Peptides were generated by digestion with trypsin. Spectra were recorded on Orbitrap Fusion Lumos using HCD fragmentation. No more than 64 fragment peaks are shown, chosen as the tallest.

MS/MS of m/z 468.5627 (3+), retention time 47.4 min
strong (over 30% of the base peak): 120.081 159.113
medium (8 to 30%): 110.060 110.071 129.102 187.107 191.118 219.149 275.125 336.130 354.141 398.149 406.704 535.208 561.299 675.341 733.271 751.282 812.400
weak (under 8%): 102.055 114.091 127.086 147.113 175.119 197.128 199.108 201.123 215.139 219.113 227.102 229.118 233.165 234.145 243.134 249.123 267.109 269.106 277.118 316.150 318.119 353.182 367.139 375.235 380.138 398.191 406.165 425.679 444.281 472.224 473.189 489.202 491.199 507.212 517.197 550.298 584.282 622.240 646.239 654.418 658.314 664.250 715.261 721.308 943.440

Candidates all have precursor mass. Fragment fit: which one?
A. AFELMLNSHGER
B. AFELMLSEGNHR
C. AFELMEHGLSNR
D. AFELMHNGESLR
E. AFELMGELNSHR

D
Matched b and y fragment ions: 6 for A, 6 for B, 6 for C, 9 for D and 6 for E.

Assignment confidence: high
Fragment ions: 102.055 = imm(E); 110.071 = imm(H); 120.081 = imm(F); 175.119 = y1; 191.118 = a2; 219.113 = b2; 375.235 = y3; 398.191 = y7-NH3 2+; 406.704 = y7 2+; 472.224 = y8 2+; 561.299 = y5; 584.282 = y10-H2O 2+; 658.314 = y6-NH3; 675.341 = y6; 812.400 = y7; 943.440 = y8